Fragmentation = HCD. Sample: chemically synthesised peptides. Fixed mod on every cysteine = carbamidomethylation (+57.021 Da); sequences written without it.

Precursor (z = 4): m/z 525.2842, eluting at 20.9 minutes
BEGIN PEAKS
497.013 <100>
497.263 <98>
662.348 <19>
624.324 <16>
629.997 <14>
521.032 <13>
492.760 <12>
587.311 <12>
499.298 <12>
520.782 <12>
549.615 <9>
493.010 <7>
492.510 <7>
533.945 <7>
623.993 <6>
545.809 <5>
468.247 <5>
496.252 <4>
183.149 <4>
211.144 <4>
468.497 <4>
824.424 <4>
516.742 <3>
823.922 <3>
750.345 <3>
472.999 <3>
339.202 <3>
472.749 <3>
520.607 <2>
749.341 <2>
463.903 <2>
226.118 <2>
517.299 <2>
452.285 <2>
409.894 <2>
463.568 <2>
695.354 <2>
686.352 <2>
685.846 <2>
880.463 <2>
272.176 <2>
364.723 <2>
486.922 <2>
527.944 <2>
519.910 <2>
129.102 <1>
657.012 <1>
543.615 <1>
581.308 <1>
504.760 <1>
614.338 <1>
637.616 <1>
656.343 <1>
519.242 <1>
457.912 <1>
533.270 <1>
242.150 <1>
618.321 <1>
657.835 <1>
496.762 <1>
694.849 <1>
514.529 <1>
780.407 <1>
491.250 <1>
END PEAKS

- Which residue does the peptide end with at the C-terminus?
  R, that is, arginine.

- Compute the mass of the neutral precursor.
  2097.108 Da [(m/z − 1.00728) × 4].

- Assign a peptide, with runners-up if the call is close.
  LPQLSTSSGHGPAHTKPLNR
Reliability: 0.99

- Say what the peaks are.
  499.298 = y4; 364.723 = y6++; 517.299 = y9++; 545.809 = y10++; 614.338 = y11++; 409.894 = y11+++; 457.912 = y13+++; 486.922 = y14+++; 780.407 = y15++; 520.607 = y15+++; 823.922 = y16++; 549.615 = y16+++; 880.463 = y17++; 587.311 = y17+++; 629.997 = y18+++; 472.749 = y18++++; 662.348 = y19+++; 497.013 = y19++++; 211.144 = b2; 339.202 = b3; 452.285 = b4; 504.760 = b10++; 533.270 = b11++; 685.846 = b14++; 491.250 = b15+++; 533.945 = b16+++; 183.149 = a2; 520.782 = parent-H2O++++; 521.032 = parent-NH3++++; 226.118 = int(GPA); 472.999 = y18++++ isotope; 497.263 = y19++++ isotope; 686.352 = b14++ isotope; 824.424 = y16++ isotope